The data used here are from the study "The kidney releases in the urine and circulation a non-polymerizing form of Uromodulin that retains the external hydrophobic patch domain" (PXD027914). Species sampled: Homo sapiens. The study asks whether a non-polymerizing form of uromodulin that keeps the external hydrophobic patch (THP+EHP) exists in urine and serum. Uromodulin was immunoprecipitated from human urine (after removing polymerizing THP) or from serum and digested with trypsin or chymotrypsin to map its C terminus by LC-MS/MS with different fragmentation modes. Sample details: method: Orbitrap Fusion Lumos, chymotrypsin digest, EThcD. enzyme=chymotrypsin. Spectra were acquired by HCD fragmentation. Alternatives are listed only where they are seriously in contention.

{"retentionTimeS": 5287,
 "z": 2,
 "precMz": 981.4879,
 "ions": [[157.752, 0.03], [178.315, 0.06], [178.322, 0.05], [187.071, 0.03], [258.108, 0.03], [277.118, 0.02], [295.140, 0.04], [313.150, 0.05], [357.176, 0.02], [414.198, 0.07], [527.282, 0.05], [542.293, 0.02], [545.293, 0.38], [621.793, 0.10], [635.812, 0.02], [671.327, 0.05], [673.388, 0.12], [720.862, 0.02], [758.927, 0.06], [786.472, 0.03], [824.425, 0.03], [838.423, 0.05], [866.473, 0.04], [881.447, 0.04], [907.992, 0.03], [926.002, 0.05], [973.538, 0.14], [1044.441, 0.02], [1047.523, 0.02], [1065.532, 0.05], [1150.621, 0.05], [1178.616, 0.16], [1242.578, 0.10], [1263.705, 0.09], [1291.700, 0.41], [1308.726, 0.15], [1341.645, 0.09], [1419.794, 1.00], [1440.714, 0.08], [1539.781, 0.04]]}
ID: VVTAAHCGVTTSDVVVAGEF 0.90
Mods: none; Backbone bonds with an ion: 5 of 19; Precursor neutral mass: 1960.961 Da; Order not fixed by the main ion series: V1-V9, T10-D13, A17-F20
Assignments: 838.42 = b9 | 1242.58 = b13 | 621.79 = b13^2 | 1341.65 = b14 | 671.33 = b14^2 | 1440.71 = b15 | 720.86 = b15^2 | 1539.78 = b16 | 277.12 = y2-H2O